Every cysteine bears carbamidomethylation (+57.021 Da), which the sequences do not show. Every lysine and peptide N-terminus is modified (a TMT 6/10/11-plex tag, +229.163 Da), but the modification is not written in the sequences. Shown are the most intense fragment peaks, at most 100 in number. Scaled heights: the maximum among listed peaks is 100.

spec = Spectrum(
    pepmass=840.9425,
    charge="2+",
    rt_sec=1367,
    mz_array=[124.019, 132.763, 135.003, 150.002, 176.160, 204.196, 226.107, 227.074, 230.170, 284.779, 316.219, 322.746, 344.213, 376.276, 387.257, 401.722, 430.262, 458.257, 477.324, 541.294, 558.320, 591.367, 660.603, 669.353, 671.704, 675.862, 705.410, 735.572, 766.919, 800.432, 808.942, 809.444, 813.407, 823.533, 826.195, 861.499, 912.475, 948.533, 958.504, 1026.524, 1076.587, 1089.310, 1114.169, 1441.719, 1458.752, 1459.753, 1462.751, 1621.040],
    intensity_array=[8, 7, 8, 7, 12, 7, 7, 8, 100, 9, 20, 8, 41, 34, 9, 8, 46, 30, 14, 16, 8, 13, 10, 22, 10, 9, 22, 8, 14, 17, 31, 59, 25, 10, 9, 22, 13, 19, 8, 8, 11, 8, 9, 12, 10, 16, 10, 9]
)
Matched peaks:
| m/z | ion |
|---|---|
| 376.28 | y1 +K |
| 477.32 | y2 +T |
| 591.37 | y3 +N |
| 705.41 | y4 +N |
| 861.50 | y6 +GV |
| 948.53 | y7 +S |
| 1076.59 | y8 +Q |
| 344.21 | b1 +N |
| 458.26 | b2 +N |
| 541.29 | b3-CH4SO |
| 669.35 | b4-CH4SO |
| 813.41 | b6-CH4SO |
| 912.48 | b7-CH4SO |
| 1026.52 | b8-CH4SO |
| 316.22 | a1 |
| 430.26 | a2 |
| 808.94 | prec-CH4SO++ |
| 230.17 | whole tag |
| 809.44 | prec-CH4SO++ isotope |
Call: NNM[Oxidation]QSGVNNTK - 0.99
Formula: C62[13C]8H119N19[15N]2O24S
Theoretical neutral mass: 1679.8667 Da
Precursor error: +2.2 ppm
Matched intensity: 66%
Bonds covered: 9 of 10
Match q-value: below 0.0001
From protein: NADH dehydrogenase [ubiquinone] iron-sulfur protein 4, mitochondrial (Ndufs4, Q9CXZ1)
Neutral mass: 1679.870 Da

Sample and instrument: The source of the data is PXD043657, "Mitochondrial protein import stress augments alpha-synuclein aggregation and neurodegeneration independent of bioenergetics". This one is from Mus musculus. Sample conditions: material: spinal cord, Triton X-100 insoluble fraction; extract: 0.5% Triton X-100 insoluble fraction. The sample was digested using trypsin. Which instrument? Orbitrap Fusion Lumos.